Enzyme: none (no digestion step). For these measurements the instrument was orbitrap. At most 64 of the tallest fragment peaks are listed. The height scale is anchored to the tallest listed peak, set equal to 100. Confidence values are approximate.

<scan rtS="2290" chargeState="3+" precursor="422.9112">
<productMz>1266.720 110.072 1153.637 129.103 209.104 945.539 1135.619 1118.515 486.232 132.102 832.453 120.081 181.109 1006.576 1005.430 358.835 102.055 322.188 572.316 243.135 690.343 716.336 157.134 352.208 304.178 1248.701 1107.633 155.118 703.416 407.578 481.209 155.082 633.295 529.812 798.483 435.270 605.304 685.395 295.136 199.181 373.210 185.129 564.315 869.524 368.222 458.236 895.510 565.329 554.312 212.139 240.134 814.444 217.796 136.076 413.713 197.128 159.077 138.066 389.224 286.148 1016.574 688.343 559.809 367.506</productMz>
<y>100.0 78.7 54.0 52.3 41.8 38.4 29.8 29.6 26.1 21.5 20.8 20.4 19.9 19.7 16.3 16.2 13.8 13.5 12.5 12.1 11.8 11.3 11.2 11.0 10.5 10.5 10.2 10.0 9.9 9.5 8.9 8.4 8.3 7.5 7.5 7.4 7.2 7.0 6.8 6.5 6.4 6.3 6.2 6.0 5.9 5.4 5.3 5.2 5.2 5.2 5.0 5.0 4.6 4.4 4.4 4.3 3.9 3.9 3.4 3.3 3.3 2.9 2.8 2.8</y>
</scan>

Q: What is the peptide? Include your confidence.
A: HALLEGRTKEL
How sure: almost certain

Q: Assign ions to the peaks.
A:
* 132.102 = y1 +L
* 703.416 = y6
* 352.208 = y6^2
* 832.453 = y7 +E
* 945.539 = y8 +L
* 529.812 = y9^2 +L
* 565.329 = y10^2 +A
* 209.104 = b2 +HA
* 322.188 = b3 +L
* 435.270 = b4 +L
* 564.315 = b5 +E
* 389.224 = b7^2 +GR
* 1006.576 = b9 +TK
* 1135.619 = b10 +E
* 243.135 = y2-H2O
* 685.395 = y6-H2O
* 814.444 = y7-H2O
* 304.178 = b3-H2O
* 559.809 = b10-NH3^2
* 181.109 = a2
* 1107.633 = a10
* 1266.720 = prec
* 157.134 = AL-CO internal
* 185.129 = AL internal
* 102.055 = imm. E
* 110.072 = imm. H

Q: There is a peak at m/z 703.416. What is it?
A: That peak, m/z 703.416, is y6: the last 6 residues (GRTKEL), charge 1+.

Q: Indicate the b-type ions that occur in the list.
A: b2, b3, b4, b5, b7, b9 and b10.